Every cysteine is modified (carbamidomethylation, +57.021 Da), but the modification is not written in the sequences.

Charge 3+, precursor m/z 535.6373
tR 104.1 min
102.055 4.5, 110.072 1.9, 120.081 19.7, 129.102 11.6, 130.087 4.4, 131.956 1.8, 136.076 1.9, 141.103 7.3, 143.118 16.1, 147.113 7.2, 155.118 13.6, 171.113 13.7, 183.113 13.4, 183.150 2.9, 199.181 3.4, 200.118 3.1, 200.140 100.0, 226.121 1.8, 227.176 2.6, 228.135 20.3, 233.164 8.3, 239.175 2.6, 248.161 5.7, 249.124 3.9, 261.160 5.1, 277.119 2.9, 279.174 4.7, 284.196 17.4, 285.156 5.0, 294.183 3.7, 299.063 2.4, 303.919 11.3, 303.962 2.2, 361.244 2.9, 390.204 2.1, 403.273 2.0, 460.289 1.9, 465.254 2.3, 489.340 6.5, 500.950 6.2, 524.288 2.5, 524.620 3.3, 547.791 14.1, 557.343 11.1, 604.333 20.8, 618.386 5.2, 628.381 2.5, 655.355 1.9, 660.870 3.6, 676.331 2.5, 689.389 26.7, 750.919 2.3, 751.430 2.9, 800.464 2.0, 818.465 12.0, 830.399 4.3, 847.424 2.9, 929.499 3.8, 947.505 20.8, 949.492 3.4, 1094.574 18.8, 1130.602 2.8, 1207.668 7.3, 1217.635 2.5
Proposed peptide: NIGILFEEAEKLTK (confidence 99%)
PTMs: none | Monoisotopic mass: 1603.8821 Da | Precursor error: +4.9 ppm | Backbone bonds with an ion: 11 of 13 | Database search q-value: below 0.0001 | Species: Mus musculus | Measured neutral mass: 1603.890 Da
Ions assigned:
102.055 4.5 = imm(E), 110.072 1.9 = ?, 120.081 19.7 = imm(F), 129.102 11.6 = y1-H2O, 130.087 4.4 = y1-NH3, 131.956 1.8 = ?, 136.076 1.9 = ?, 141.103 7.3 = ?, 143.118 16.1 = internal-IG-CO, 147.113 7.2 = y1, 155.118 13.6 = ?, 171.113 13.7 = internal-IG, 183.113 13.4 = ?, 183.150 2.9 = ?, 199.181 3.4 = internal-IL-CO, 200.118 3.1 = ?, 200.140 100.0 = a2, 226.121 1.8 = ?, 227.176 2.6 = internal-IL, 228.135 20.3 = b2, 233.164 8.3 = internal-LF-CO, 239.175 2.6 = ?, 248.161 5.7 = y2, 249.124 3.9 = internal-FE-CO, 261.160 5.1 = internal-LF, 277.119 2.9 = internal-FE, 279.174 4.7 = ?, 284.196 17.4 = internal-IGI, 285.156 5.0 = b3, 294.183 3.7 = ?, 299.063 2.4 = ?, 303.919 11.3 = ?, 303.962 2.2 = ?, 361.244 2.9 = y3, 390.204 2.1 = internal-LFE, 403.273 2.0 = ?, 460.289 1.9 = ?, 465.254 2.3 = y8-H2O++, 489.340 6.5 = y4, 500.950 6.2 = ?, 524.288 2.5 = ?, 524.620 3.3 = ?, 547.791 14.1 = y9++, 557.343 11.1 = ?, 604.333 20.8 = y10++, 618.386 5.2 = y5, 628.381 2.5 = ?, 655.355 1.9 = ?, 660.870 3.6 = y11++, 676.331 2.5 = ?, 689.389 26.7 = y12++, 750.919 2.3 = ?, 751.430 2.9 = ?, 800.464 2.0 = ?, 818.465 12.0 = y7, 830.399 4.3 = ?, 847.424 2.9 = ?, 929.499 3.8 = y8-H2O, 947.505 20.8 = y8, 949.492 3.4 = ?, 1094.574 18.8 = y9, 1130.602 2.8 = ?, 1207.668 7.3 = y10, 1217.635 2.5 = ?
Likely interfering peptide: LHFFMPGFAPLTAR/3 at m/z 535.62, with 460.29 is y4 | 557.34 is y5 | 628.38 is y6 | 676.33 is b5 | 830.40 is b7

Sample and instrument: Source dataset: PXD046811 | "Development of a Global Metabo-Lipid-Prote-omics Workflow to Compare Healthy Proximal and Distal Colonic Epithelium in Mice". Organism(s): Mus musculus. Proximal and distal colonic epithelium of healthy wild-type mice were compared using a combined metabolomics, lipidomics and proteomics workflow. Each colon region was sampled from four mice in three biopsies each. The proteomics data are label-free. Experimental condition: genotype: wild type; health: healthy. Proteins were cut into peptides with trypsin. The spectra come from Q Exactive HF-X, and fragmentation was by HCD.